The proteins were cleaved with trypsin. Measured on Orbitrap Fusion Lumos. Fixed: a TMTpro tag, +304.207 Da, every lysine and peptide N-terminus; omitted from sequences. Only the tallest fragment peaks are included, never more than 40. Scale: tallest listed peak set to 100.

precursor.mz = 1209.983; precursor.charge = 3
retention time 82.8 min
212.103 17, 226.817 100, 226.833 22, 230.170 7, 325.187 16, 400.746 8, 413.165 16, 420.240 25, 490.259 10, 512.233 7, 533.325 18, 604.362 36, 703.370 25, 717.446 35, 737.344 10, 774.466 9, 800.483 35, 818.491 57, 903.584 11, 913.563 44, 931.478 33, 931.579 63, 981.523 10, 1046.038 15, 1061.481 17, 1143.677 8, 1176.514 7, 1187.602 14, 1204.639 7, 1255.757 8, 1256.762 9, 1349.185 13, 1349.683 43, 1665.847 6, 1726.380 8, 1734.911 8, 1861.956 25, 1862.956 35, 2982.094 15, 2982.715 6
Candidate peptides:
1. DIALTIPNLPADEVPVGKDENDNVEVSR | high
Calculated mass: 3626.9289 Da; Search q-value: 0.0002; Residues the ladder does not order: P7-L9, P10-V14, P15-V16, G17-K18, E20-D22, N23-V24, E25-R28
Peaks accounted for:
212.103 17 int(PN), 226.817 100 ?, 226.833 22 ?, 230.170 7 ?, 325.187 16 int(IPN), 400.746 8 ?, 413.165 16 int(PADE), 420.240 25 b1+, 490.259 10 y4+, 512.233 7 int(PADEV), 533.325 18 b2+, 604.362 36 b3+, 703.370 25 y6+, 717.446 35 b4+, 737.344 10 ?, 774.466 9 ?, 800.483 35 b5-H2O+, 818.491 57 b5+, 903.584 11 a6+, 913.563 44 b6-H2O+, 931.478 33 y14++, 931.579 63 b6+, 981.523 10 ?, 1046.038 15 ?, 1061.481 17 y9+, 1143.677 8 ?, 1176.514 7 y10+, 1187.602 14 ?, 1204.639 7 ?, 1255.757 8 b9+, 1256.762 9 b9+ isotope, 1349.185 13 y22++, 1349.683 43 ?, 1665.847 6 y12+, 1726.380 8 ?, 1734.911 8 ?, 1861.956 25 y14+, 1862.956 35 y14+ isotope, 2982.094 15 ?, 2982.715 6 ?